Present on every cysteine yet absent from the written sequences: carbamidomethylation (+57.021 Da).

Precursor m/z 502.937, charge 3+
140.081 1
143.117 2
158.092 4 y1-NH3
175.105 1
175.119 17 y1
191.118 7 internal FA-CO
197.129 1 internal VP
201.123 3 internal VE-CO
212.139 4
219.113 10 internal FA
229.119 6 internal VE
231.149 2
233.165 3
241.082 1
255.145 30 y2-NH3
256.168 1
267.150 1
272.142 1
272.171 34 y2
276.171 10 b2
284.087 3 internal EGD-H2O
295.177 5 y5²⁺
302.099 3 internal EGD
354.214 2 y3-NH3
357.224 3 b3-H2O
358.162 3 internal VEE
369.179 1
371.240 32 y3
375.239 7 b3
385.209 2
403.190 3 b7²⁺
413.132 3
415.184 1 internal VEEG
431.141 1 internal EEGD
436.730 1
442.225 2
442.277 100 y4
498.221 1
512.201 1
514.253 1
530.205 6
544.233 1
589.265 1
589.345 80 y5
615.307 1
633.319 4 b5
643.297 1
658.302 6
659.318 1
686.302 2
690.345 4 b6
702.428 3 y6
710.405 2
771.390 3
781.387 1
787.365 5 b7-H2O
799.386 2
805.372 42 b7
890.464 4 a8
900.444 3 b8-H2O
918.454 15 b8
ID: FKVEEGDIFAVPR, probability 99%
PTMs: none
Chemical formula: C70H107N17O20
Explained intensity: 88%
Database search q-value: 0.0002

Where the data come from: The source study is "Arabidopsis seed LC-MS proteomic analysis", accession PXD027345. Origin (species): Arabidopsis thaliana. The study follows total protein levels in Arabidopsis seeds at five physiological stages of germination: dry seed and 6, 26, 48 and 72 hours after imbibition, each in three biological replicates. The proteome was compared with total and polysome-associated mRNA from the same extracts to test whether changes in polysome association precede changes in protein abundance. Experimental condition: strain: Columbia-0; material: germinating seeds; genotype: wild type; extract: total protein, chloroform/methanol precipitation, tryptic digest. Peptides were produced with trypsin as the protease. The fragmentation method was HCD, and the measurements were made on Q Exactive HF.